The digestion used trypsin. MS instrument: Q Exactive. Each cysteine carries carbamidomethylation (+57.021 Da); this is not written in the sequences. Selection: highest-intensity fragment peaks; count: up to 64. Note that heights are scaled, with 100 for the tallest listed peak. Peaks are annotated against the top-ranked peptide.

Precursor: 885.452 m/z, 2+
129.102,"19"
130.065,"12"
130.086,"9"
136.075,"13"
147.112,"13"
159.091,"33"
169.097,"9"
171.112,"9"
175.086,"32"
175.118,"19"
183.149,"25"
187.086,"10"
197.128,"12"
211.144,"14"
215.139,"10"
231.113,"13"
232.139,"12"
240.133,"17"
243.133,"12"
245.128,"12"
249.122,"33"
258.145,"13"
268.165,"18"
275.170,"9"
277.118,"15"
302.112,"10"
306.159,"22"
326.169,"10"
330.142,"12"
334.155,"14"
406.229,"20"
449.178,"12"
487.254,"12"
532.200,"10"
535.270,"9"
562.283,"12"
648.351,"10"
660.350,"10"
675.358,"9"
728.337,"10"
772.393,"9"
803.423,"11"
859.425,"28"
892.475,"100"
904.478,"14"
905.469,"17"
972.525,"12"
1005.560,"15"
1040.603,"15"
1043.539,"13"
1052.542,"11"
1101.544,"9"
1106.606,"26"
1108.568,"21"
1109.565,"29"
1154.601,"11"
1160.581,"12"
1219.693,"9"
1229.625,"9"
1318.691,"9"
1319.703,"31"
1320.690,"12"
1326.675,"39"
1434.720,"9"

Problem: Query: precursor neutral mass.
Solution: 1768.889 Da; that is (m/z − 1.00728) times 2.

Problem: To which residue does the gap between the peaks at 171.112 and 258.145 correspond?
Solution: The distance between the peaks is 87.033, which fits the residue mass of serine (S), 87.032.

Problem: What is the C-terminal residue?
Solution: Arginine (R).

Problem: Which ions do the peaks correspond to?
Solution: 175.118 [y1] | 232.139 [y2] | 772.393 [y8] | 859.425 [y9] | 1043.539 [y11] | 1229.625 [y12] | 1326.675 [y13] | 171.112 [b2] | 258.145 [b3] | 330.142 [y3-NH3] | 240.133 [b3-H2O] | 268.165 [GPL internal] | 159.091 [imm W]

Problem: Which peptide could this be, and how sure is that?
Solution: GISWPWAISGGPLTDGR
Assignment confidence: confident